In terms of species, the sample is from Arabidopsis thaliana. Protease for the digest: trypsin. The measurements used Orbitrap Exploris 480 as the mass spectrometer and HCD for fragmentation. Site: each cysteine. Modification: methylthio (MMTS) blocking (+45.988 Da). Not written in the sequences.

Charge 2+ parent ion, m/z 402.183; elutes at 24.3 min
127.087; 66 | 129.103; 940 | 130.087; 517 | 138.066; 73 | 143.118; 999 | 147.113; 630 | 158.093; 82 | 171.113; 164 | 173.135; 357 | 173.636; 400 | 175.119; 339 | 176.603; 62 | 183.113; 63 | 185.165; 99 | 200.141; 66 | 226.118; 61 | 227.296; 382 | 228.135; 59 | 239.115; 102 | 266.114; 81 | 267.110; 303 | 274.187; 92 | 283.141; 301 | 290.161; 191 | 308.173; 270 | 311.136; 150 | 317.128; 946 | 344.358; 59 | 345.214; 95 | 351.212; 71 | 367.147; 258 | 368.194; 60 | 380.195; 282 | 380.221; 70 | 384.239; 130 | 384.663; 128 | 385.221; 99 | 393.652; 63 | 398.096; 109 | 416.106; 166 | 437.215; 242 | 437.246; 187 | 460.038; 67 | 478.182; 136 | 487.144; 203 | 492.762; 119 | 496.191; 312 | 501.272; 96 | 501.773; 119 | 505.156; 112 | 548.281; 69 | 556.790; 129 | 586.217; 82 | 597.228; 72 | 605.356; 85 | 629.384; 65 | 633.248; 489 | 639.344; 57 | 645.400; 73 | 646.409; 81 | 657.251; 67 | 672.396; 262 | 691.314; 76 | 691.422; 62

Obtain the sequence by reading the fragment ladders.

The uncharged mass of the precursor at m/z 402.183 (2+) is 802.351 Da.

Start at 19.018 (water plus a proton) and follow the y series from the C-terminus:
y1 147.113: +128.095 = K
y3 367.147: +220.034 = perhaps A + C(+45.99) (order unknown)
y4 496.191: +129.044 = E
y5 633.248: +137.057 = H
Beyond the last y ion, up to the whole peptide (MH+): 170.11 = perhaps A + V, or G + L/I (order unknown)

Start at 1.007 (a proton) and follow the b series from the N-terminus:
b2 171.113: +170.106 = perhaps A + V, or G + L/I (order unknown)
b3 308.173: +137.060 = H
b4 437.215: +129.042 = E
b5 586.217: +149.002 = C(+45.99)
b6 657.251: +71.034 = A
MH+ minus water minus the last b ion: 128.10 = K

The steps fix [170.106]HECAK, where a mass stands for residues that they leave open.

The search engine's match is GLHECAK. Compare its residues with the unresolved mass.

170.106: GL, 170.106 by calculation
The peptide's calculated mass is 802.347 Da.

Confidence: 90%
Fragment ions:
- 129.103: y_1-H2O
- 130.087: y_1-NH3
- 143.118: a_2
- 147.113: y_1
- 171.113: b_2
- 200.141: y_2-H2O
- 239.115: internal HE-CO
- 267.110: internal HE
- 290.161: b_3-H2O
- 308.173: b_3
- 317.128: y_5^2
- 367.147: y_3
- 380.195: internal LHE
- 398.096: internal HEC-H2O
- 416.106: internal HEC
- 437.215: b_4
- 478.182: y_4-H2O
- 487.144: internal HECA
- 496.191: y_4
- 586.217: b_5
- 633.248: y_5
- 657.251: b_6